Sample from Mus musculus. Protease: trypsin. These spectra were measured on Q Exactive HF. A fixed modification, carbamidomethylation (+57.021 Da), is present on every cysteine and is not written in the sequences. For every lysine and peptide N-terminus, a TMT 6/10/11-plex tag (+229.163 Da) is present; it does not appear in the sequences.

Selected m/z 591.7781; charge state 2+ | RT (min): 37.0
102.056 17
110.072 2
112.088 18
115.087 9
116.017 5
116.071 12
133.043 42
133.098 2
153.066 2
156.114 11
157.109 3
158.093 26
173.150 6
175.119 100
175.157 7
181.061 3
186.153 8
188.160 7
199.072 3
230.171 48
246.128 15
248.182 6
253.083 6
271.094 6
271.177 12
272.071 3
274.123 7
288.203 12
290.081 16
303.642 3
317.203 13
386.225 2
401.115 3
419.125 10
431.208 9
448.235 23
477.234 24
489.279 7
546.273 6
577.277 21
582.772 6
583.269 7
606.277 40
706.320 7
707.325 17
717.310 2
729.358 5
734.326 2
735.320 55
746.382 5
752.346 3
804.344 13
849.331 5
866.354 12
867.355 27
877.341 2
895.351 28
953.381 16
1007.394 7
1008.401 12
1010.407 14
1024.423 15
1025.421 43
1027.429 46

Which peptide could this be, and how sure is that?
SCEECLR (confidence 0.99)

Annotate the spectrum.
imm. E (102.056) | imm. R-NH3 (112.088) | imm. C(cam) (133.043) | y1-H2O (157.109) | y1-NH3 (158.093) | y1 (175.119) | tag ion (230.171) | int CL-CO (246.128) | y2-NH3 (271.177) | int CE-H2O (272.071) | int CL (274.123) | y2 (288.203) | int CE (290.081) | b1 (317.203) | int CEE-H2O (401.115) | int CEE (419.125) | y3-NH3 (431.208) | y3 (448.235) | b2 (477.234) | y4 (577.277) | p-H2O(2+) (582.772) | p-NH3(2+) (583.269) | b3 (606.277) | y5 (706.320) | a4 (707.325) | b4-H2O (717.310) | b4 (735.320) | y6-NH3 (849.331) | y6 (866.354) | a5 (867.355) | b5-H2O (877.341) | b5 (895.351)

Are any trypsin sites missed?
Missed cleavages: none.

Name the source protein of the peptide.
Pituitary tumor-transforming gene 1 protein-interacting protein (Pttg1ip, Q8R143), residues 44 to 50.